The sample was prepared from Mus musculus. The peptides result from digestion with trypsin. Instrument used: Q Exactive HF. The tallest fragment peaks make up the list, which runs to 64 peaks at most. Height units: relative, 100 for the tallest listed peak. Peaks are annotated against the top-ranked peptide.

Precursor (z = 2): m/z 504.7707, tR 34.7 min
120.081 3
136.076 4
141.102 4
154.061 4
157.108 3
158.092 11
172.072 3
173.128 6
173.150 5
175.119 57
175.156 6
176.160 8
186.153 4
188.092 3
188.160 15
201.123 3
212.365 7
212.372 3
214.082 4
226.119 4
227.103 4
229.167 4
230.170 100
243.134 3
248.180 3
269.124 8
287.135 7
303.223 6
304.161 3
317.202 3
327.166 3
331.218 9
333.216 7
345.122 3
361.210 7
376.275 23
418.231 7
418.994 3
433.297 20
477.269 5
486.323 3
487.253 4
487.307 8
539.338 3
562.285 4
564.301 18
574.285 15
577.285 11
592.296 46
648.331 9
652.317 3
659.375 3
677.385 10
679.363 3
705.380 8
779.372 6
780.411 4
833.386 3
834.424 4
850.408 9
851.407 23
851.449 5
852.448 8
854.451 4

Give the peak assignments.
y1 +R = 175.12, y2 +E = 304.16, y6 = 648.33, b1 +(tmt)-M = 361.21, b2 +G = 418.23, b4 +SS = 592.30, b5 +I = 705.38, b6 +E = 834.42, y1-18 = 157.11, y1-17 = 158.09, y2-17 = 287.14, b3-18 = 487.25, b4-18 = 574.29, a1 = 333.22, a3 = 477.27, a4 = 564.30, a5 = 677.39, cleaved tag = 230.17

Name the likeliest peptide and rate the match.
(tmt)-MGSSIER
Probability correct: 0.95

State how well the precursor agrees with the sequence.
With a calculated m/z of 504.7709, the error comes to -0.4 ppm.

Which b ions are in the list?
b1, b2, b4, b5 and b6.

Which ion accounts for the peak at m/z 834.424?
What appears at m/z 834.424 is b6, namely the first 6 residues (MGSSIE), charge 1+.